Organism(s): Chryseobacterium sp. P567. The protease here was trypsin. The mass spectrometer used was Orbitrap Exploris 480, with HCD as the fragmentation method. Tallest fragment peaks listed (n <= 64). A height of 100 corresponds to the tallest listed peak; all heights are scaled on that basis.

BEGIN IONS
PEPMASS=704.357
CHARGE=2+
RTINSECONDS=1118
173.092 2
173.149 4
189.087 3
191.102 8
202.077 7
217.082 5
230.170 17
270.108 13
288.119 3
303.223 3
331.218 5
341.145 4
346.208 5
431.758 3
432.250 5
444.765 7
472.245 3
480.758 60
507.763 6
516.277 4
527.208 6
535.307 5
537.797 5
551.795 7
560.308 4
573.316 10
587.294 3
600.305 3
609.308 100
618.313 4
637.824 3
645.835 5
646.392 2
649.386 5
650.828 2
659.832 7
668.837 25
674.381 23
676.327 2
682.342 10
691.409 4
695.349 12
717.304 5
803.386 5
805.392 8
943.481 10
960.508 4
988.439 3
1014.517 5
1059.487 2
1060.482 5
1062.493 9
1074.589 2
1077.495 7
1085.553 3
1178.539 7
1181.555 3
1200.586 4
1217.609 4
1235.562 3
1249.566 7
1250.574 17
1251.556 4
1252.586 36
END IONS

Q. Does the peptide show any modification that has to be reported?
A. Yes: a TMT 6/10/11-plex tag on the N-terminus.

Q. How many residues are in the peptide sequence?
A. 12 residues long.

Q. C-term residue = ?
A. Residue: alanine (A).

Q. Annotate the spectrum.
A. y2 191.102, y8 717.304, y11 1077.495, b1 331.218, b3 535.307, b4 691.409, b7 960.508, b7^2+ 480.758, b8^2+ 516.277, b9^2+ 551.795, b10 1217.609, b10^2+ 609.308, b11^2+ 659.832, y2-18 173.092, y3-18 288.119, y11-18 1059.487, b4-17 674.381, b7-17 943.481, b7-17^2+ 472.245, b8-17 1014.517, b8-17^2+ 507.763, b9-17 1085.553, b10-17 1200.586, b10-18^2+ 600.305, b11-18^2+ 650.828, a1 303.223, prec-18^2+ 695.349, internal DT-28 189.087, internal DT 217.082, internal PGD 270.108, internal PGDA 341.145, internal PGDAAD 527.208, intact tag 230.170

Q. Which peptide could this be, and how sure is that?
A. (+229.16)-TGFRPGDAADTA - 0.99

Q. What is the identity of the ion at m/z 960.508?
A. Ion: b7. m/z: 960.508. Corresponds to the first 7 residues (TGFRPGD), charge 1+.

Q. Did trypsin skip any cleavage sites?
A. Zero missed sites.

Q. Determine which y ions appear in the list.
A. y2, y8 and y11.

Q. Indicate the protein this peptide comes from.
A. Large ribosomal subunit protein bL17 (rplQ, A0A0N0ZUD8, Chryseobacterium indologenes), residues 100 to 111; the same sequence is also encoded elsewhere (other genes: 1).